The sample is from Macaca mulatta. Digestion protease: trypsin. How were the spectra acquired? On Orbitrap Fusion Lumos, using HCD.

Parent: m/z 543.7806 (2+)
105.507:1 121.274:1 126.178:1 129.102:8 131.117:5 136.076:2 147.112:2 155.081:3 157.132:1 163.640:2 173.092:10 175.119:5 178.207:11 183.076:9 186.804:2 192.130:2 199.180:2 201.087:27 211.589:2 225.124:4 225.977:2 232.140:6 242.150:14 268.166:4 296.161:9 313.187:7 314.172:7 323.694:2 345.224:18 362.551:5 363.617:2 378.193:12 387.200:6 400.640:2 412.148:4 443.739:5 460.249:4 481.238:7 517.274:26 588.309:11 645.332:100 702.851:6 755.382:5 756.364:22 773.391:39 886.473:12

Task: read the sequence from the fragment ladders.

The precursor appears at m/z 543.7806 with charge 2+; its neutral mass is 1085.547 Da.

Stepping through the y ions from the C-terminus, beginning from water plus a proton (19.018):
y1 175.119: +156.101 = R
y2 232.140: +57.021 = G
y3 345.224: +113.084 = L/I
y4 460.249: +115.025 = D
y5 517.274: +57.025 = G
y6 588.309: +71.035 = A
y7 645.332: +57.023 = G
y8 773.391: +128.059 = Q
y9 886.473: +113.082 = L/I
Last y -> MH+ (whole peptide): 200.08 = a gap that could be A + E

The b series is read from the N-terminus and starts from a proton (1.007):
b2 201.087: +200.080 = a gap that could be A + E
b3 314.172: +113.085 = L/I

The steps fix {200.080}LQGAGDLGR, where a mass stands for residues that they leave open. Read L as L or I.

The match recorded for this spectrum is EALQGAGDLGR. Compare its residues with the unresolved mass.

Gap 200.080 -> EA (200.080)
Peptide mass: 1085.547 Da (calculated).

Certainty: 99%
Peak annotations: 173.09 (a2); 175.12 (y1); 183.08 (b2-H2O); 201.09 (b2); 232.14 (y2); 242.15 (int(LQ)); 296.16 (b3-H2O); 313.19 (int(ALQ)); 314.17 (b3); 345.22 (y3); 378.19 (y8-H2O^2); 387.20 (y8^2); 443.74 (y9^2); 460.25 (y4); 481.24 (b5-H2O); 517.27 (y5); 588.31 (y6); 645.33 (y7); 755.38 (y8-H2O); 756.36 (y8-NH3); 773.39 (y8); 886.47 (y9)